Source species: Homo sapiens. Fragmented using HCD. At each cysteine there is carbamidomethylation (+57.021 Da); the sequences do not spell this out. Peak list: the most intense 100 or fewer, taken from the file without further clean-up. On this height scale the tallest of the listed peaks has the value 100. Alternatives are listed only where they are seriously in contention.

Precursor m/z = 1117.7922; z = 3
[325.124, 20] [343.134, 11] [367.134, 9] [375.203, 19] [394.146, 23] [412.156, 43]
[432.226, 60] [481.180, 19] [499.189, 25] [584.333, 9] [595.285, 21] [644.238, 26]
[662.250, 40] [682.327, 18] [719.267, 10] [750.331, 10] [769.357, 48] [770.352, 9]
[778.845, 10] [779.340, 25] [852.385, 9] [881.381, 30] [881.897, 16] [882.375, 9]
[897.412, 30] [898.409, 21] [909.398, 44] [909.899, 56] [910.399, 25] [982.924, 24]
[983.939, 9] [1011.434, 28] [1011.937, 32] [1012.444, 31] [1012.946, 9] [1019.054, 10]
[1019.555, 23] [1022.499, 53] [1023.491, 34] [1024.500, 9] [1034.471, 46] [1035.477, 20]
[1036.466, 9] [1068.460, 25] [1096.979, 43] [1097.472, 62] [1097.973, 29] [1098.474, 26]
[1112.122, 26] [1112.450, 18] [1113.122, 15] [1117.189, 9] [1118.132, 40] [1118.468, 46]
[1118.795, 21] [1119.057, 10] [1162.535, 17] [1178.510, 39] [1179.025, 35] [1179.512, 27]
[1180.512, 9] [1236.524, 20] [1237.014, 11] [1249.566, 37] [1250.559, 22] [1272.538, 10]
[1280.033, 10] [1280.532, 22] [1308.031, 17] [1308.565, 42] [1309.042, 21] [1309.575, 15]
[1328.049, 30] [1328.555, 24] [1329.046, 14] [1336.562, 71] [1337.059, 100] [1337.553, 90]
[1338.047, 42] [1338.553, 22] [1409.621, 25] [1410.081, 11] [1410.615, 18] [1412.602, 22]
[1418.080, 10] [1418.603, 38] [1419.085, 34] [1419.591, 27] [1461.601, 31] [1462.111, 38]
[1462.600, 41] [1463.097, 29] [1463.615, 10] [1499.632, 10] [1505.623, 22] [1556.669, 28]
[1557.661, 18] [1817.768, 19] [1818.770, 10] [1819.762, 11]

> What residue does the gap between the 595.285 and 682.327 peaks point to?
The observed gap, 87.042, agrees with the residue mass of serine (S), 87.032.

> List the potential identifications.
GGGGGGSSYGGSDYGNGFGGFGSYSQHQSSYGPMK
P(correct): 99%

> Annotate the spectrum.
ion	m/z
y3	375.203
y4	432.226
y5	595.285
y6	682.327
y7	769.357
y8	897.412
y9	1034.471
y10	1162.535
y11	1249.566
y12	1412.602
y13	1499.632
y13^2+	750.331
y14	1556.669
y14^2+	778.845
y15^2+	852.385
y17	1817.768
y17^2+	909.398
y18^2+	982.924
y19^2+	1011.434
y20^2+	1068.460
y21^2+	1096.979
y22^2+	1178.510
y25^2+	1308.031
y26^2+	1336.562
y27^2+	1418.080
y28^2+	1461.601
b6	343.134
y26-NH3^2+	1328.049
b6-H2O	325.124
b7-H2O	412.156
b8-H2O	499.189
b9-H2O	662.250
b10-H2O	719.267
prec-NH3^3+	1112.122
y8 13C	898.409
y17^2+ 13C	909.899
y17^2+ 13C2	910.399
y19^2+ 13C	1011.937
y19^2+ 13C2	1012.444
y19^2+ 13C3	1012.946
y9 13C	1035.477
y21^2+ 13C	1097.472
y21^2+ 13C2	1097.973
y21^2+ 13C3	1098.474
prec-NH3^3+ 13C	1112.450
y11 13C	1250.559
y26-NH3^2+ 13C	1328.555
y26-NH3^2+ 13C2	1329.046
y26^2+ 13C	1337.059
y26^2+ 13C2	1337.553
y26^2+ 13C3	1338.047
y28^2+ 13C	1462.111
y28^2+ 13C2	1462.600
y28^2+ 13C3	1463.097
y14 13C	1557.661
y17 13C	1818.770
y17 13C2	1819.762

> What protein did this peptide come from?
Heterogeneous nuclear ribonucleoprotein A0 (HNRNPA0, Q13151), residues 235 to 269.

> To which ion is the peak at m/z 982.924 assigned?
Peak at m/z 982.924, assigned y18^2+: the last 18 residues (FGGFGSYSQHQSSYGPMK), charge 2+.